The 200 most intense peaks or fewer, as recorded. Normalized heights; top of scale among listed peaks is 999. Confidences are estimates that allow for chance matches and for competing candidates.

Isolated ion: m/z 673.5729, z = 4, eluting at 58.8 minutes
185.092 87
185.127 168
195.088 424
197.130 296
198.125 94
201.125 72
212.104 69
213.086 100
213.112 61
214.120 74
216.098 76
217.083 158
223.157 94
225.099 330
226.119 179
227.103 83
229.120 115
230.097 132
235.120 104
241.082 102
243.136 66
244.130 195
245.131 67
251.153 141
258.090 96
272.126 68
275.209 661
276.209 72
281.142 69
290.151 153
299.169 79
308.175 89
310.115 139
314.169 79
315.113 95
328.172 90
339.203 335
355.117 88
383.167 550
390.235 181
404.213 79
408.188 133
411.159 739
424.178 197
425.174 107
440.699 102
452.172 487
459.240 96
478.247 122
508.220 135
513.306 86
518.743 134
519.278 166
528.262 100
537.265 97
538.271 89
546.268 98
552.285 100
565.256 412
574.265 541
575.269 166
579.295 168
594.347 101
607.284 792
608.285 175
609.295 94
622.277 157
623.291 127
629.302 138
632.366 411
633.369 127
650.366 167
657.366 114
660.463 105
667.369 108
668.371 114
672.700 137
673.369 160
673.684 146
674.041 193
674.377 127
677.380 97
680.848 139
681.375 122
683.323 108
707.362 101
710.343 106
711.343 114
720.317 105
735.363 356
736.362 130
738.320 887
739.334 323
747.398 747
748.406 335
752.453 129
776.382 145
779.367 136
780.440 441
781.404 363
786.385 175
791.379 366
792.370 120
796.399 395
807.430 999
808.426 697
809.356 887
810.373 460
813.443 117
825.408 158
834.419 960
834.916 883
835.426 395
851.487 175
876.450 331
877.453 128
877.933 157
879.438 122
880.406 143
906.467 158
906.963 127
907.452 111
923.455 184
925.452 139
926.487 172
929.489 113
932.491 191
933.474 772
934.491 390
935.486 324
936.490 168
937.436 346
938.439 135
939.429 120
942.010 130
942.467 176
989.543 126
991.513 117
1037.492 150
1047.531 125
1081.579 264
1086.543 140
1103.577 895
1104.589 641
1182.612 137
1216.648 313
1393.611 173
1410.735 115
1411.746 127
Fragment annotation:
y2 +KK	275.209
y3 +D	390.235
y4 +E	519.278
y5 +L	632.366
y6 +D	747.398
y7 +W	933.474
y9 +GL	1103.577
y9++	552.285
y10 +I	1216.648
y12 +GH	1410.735
y14++ +PC[+57.0215]	834.419
y15++ +S	877.933
b2 +TD	217.083
b4 +GH	411.159
b5 +P	508.220
b6 +V	607.284
b7 +M	738.320
b8 +A	809.356
b9 +A	880.406
b9++	440.699
b10 +G	937.436
y5-NH3++	308.175
y9-NH3	1086.543
y11-H2O++	668.371
y14-H2O++	825.408
b7-H2O	720.317
a4	383.167
AGS internal	216.098
DGH internal	310.115
PC[+57.0215]G internal	315.113
PVM internal	328.172
C[+57.0215]GH internal	355.117
PC[+57.0215]GH internal	452.172
PC[+57.0215]GHI internal	565.256
PC[+57.0215]GHIG internal	622.277
y2 iso1	276.209
b6 iso1	608.285
y5 iso1	633.369
y6 iso1	748.406
y14++ iso1	834.916
b10 iso1	938.439
y9 iso1	1104.589
y12 iso1	1411.746
Assignment: TDGHPVMAAGSPC[+57.0215]GHIGLWDLEDKK
Conf.: firm
Chemical formula: C116H179N33O37S2 | Cleavages seen: 18 of 24 | Source protein: WD repeat-containing protein 36 (WDR36, Q8NI36) | Position in protein: 243-267 | Species: Homo sapiens

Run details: Species of origin: Homo sapiens. Sample details: material: cultured colon cancer cells; method: Q Exactive LC-MS/MS. enzyme=trypsin. Which fragmentation method? HCD.